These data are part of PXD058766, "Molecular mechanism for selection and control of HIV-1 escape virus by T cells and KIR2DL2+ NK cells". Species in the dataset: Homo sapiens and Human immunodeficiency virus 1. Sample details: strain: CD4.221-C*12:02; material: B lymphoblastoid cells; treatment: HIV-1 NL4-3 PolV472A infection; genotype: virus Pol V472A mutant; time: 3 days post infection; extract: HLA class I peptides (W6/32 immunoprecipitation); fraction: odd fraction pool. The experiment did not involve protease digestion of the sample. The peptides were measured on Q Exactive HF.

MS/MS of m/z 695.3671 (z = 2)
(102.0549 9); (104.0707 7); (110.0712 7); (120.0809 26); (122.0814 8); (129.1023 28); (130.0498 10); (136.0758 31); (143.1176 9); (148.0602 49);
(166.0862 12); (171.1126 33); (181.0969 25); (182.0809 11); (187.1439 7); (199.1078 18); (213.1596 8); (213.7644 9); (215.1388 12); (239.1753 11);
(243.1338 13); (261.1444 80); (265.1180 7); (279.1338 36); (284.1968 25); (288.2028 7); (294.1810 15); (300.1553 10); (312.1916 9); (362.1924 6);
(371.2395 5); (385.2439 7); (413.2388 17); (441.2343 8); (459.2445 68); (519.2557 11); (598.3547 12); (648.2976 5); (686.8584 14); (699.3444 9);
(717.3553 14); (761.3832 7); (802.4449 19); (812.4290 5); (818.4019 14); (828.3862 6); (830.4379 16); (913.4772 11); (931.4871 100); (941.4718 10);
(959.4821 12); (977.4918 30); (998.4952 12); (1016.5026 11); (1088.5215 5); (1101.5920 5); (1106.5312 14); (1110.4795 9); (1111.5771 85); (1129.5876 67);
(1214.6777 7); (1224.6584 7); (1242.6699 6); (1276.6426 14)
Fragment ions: 148.0602: y1 | 261.1444: y2 | 362.1924: y3 | 459.2445: y4 | 977.4918: y9 | 1106.5312: y10 | 1276.6426: y12 | 171.1126: b2 | 284.1968: b3 | 413.2388: b4 | 598.3547: b6 | 802.4449: b8 | 931.4871: b9 | 1129.5876: b11 | 1242.6699: b12 | 130.0498: y1-H2O | 243.1338: y2-H2O | 441.2343: y4-H2O | 959.4821: y9-H2O | 1088.5215: y10-H2O | 913.4772: b9-H2O | 1111.5771: b11-H2O | 1224.6584: b12-H2O | 143.1176: a2 | 385.2439: a4 | 1101.5920: a11 | 1214.6777: a12 | 686.8584: p-NH3++ | 181.0969: int. PT-H2O | 187.1439: int. TL-CO | 199.1078: int. PT | 215.1388: int. TL | 294.1810: int. PTL-H2O | 300.1553: int. GLE | 312.1916: int. PTL | 102.0549: imm E | 120.0809: imm F
Top candidate: IGLEGKGFEPTLE (0.99)
Formula: C63H100N14O21; Mass error: +0.6 ppm; Matched intensity: 73%; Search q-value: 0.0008; Source protein: Apolipoprotein B-100 (APOB, P04114); Residues: 690-702; Precursor neutral mass: 1388.720 Da; Residues whose order the peaks leave open: G5-K6, G7-F8